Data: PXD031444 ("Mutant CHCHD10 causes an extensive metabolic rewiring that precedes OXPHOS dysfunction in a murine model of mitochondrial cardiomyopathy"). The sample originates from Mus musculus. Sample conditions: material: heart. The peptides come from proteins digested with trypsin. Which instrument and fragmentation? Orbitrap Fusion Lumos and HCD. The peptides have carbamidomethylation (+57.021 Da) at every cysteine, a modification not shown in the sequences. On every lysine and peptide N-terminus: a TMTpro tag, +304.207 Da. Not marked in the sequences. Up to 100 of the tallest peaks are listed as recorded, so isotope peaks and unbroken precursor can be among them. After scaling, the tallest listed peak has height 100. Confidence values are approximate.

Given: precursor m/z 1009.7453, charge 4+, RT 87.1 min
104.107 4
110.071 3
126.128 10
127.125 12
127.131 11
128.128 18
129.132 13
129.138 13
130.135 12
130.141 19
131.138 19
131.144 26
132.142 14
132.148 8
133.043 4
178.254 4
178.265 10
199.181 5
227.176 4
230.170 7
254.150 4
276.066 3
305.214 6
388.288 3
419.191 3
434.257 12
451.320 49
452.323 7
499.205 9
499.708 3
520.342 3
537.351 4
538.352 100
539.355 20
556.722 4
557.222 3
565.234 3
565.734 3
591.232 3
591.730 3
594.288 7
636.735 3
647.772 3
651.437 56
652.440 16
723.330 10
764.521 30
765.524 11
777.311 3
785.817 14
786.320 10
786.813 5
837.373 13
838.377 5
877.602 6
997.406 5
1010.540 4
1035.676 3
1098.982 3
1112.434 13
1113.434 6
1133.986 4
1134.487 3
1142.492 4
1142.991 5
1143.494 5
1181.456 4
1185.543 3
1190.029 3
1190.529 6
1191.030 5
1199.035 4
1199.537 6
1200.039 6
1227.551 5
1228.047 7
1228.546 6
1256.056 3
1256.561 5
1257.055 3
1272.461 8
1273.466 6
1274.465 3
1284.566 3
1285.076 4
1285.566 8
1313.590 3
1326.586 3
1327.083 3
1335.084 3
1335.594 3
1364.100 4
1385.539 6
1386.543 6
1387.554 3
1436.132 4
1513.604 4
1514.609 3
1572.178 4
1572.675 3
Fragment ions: 110.071 (H immonium), 126.128 (reporter ion), 127.125 (reporter ion), 127.131 (reporter ion), 128.128 (reporter ion), 129.132 (reporter ion), 129.138 (reporter ion), 130.135 (reporter ion), 130.141 (reporter ion), 131.138 (reporter ion), 131.144 (reporter ion), 132.142 (reporter ion), 132.148 (reporter ion), 133.043 (C(cam) immonium), 199.181 (int(LL-CO)), 227.176 (int(LL)), 276.066 (int(CD)), 305.214 (intact tag), 434.257 (b1), 451.320 (y1), 452.323 (y1 isotope), 520.342 (y2-H2O), 538.352 (y2), 539.355 (y2 isotope), 594.288 (b2), 651.437 (y3), 652.440 (y3 isotope), 723.330 (b3), 764.521 (y4), 765.524 (y4 isotope), 837.373 (b4), 838.377 (b4 isotope), 877.602 (y5), 997.406 (b5), 1035.676 (y7), 1098.982 (b15²⁺), 1112.434 (b6), 1113.434 (b6 isotope), 1133.986 (b16-NH3²⁺), 1134.487 (b16-NH3²⁺ isotope), 1142.492 (b16²⁺), 1142.991 (b16²⁺ isotope), 1143.494 (b16²⁺ 2nd isotope), 1190.029 (b17-H2O²⁺), 1190.529 (b17-NH3²⁺), 1191.030 (b17-NH3²⁺ isotope), 1199.035 (b17²⁺), 1199.537 (b17²⁺ isotope), 1200.039 (b17²⁺ 2nd isotope), 1227.551 (b18²⁺), 1228.047 (b18²⁺ isotope), 1228.546 (b18²⁺ 2nd isotope), 1256.056 (b19²⁺), 1256.561 (b19²⁺ isotope), 1257.055 (b19²⁺ 2nd isotope), 1272.461 (b7), 1273.466 (b7 isotope), 1274.465 (b7 2nd isotope), 1284.566 (b20²⁺), 1285.076 (b20²⁺ isotope), 1285.566 (b20²⁺ 2nd isotope), 1326.586 (b21-NH3²⁺), 1327.083 (b21-NH3²⁺ isotope), 1335.084 (b21²⁺), 1335.594 (b21²⁺ isotope), 1385.539 (b8), 1386.543 (b8 isotope), 1387.554 (b8 2nd isotope), 1513.604 (b9), 1514.609 (b9 isotope)
Candidates:
1) ECENCDCLQGFQLTHSLGGGTGSGMGTLLISK - very high
Mods: only the fixed ones
Formula: C156[13C]14H277N43[15N]4O57S4
Taxon: Mus musculus
Residues whose order the peaks leave open: G10-H15, G22-M25, G26-T27